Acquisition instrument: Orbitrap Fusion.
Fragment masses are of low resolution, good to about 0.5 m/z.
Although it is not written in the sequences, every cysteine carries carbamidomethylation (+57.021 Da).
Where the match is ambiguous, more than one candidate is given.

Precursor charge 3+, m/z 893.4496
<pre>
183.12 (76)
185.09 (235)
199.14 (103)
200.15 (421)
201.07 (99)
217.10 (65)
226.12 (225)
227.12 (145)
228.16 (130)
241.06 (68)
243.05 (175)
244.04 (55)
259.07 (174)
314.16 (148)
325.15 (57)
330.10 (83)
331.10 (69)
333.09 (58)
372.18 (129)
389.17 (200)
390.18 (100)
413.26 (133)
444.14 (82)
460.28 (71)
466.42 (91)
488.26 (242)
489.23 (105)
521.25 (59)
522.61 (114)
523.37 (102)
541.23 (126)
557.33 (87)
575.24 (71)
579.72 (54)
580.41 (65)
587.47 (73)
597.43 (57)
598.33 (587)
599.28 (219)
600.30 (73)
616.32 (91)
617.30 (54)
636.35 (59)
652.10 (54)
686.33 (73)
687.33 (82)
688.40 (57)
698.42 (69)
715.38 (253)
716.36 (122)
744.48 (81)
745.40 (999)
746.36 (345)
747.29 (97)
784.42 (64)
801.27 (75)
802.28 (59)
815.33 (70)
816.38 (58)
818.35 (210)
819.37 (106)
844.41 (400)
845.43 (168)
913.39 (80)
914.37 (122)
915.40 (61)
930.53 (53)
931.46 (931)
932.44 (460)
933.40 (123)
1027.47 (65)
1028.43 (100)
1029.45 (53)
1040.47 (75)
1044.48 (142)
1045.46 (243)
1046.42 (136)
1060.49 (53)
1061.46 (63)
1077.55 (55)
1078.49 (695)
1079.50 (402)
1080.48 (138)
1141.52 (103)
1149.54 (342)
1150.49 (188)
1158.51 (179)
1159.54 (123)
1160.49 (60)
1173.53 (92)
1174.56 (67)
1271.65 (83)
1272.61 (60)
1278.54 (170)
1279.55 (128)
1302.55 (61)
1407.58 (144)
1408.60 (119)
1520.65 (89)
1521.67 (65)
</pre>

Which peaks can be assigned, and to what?
y1 +R[Label:13C(6)15N(4)] = 185.09 | y2 +E = 314.16 | y3 +V = 413.26 | y4 +Q = 541.23 | y5 +G = 598.33 | y6 +F = 745.40 | y7 +V = 844.41 | y8 +S = 931.46 | y8++ = 466.42 | y9 +F = 1078.49 | y10 +A = 1149.54 | y10++ = 575.24 | y11 +E = 1278.54 | y12 +E = 1407.58 | y13 +L = 1520.65 | b3 +NLP = 325.15 | b5 +QY = 616.32 | b6 +V = 715.38 | b9 +SNE = 1045.46 | b10 +L = 1158.51 | b11 +L = 1271.65 | b11++ = 636.35 | y8-H2O = 913.39 | y9-NH3 = 1061.46 | b6-NH3 = 698.42 | b7-H2O = 784.42 | b9-H2O = 1027.47 | b9-NH3 = 1028.43 | b10-NH3 = 1141.52 | a2 = 200.15 | a6 = 687.33 | b6 isotope = 716.36 | y6 isotope = 746.36 | y7 isotope = 845.43 | y8 isotope = 932.44 | b9-NH3 isotope = 1029.45 | b9 isotope = 1046.42 | y9 isotope = 1079.50 | y10 isotope = 1150.49 | b10 isotope = 1159.54 | b11 isotope = 1272.61 | y11 isotope = 1279.55 | y12 isotope = 1408.60 | y13 isotope = 1521.67

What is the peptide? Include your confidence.
NLPQYVSNELLEEAFSVFGQVER[Label:13C(6)15N(4)]
ID confidence: very strong, 99%
Other contenders: none close

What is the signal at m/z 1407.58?
The identity of the m/z 1407.58 peak is y12: the last 12 residues (EEAFSVFGQVER), charge 1+.

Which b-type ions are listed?
b3, b5, b6, b9, b10 and b11.

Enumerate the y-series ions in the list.
y1, y2, y3, y4, y5, y6, y7, y8, y9, y10, y11, y12 and y13.

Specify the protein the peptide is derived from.
Non-POU domain-containing octamer-binding protein (NONO, Q15233), residues 154 to 176.